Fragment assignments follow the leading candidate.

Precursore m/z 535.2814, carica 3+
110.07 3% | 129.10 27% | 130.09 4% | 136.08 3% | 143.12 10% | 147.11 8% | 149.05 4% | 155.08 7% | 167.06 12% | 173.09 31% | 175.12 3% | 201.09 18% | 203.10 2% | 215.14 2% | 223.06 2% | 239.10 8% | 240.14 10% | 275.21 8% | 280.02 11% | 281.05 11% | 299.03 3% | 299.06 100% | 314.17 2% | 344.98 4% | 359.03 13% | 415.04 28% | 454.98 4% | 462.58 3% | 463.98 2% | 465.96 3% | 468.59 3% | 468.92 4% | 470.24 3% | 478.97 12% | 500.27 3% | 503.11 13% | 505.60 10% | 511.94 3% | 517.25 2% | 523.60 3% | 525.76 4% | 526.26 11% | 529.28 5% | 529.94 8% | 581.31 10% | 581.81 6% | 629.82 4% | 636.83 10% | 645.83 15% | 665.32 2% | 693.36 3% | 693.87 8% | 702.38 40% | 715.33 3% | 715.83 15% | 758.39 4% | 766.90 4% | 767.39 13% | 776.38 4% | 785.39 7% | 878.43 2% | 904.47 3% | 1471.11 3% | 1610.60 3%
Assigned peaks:
mz,ion
147.11,y1
275.21,y2
776.38,y6
904.47,y7
517.25,y8++
581.31,y9++
645.83,y10++
702.38,y11++
468.59,y11+++
766.90,y12++
201.09,b2
314.17,b3
665.32,b11++
129.10,y1-H2O
130.09,y1-NH3
500.27,y4-H2O
636.83,y10-H2O++
693.36,y11-H2O++
758.39,y12-NH3++
470.24,b8-H2O++
173.09,a2
529.28,parent-H2O+++
468.92,y11+++ iso1
Top hit: AEIEKEKEENEKK
Conf.: almost certain
Runners-up: none
Mods: none
Calculated mass: 1602.8101 Da
From protein: Proteasome subunit alpha type-7 (PSMA7, O14818)
Position in protein: 230-242
Taxon: Homo sapiens
Measured neutral mass: 1602.822 Da

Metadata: The sample was obtained from Homo sapiens. Fragmentation | HCD.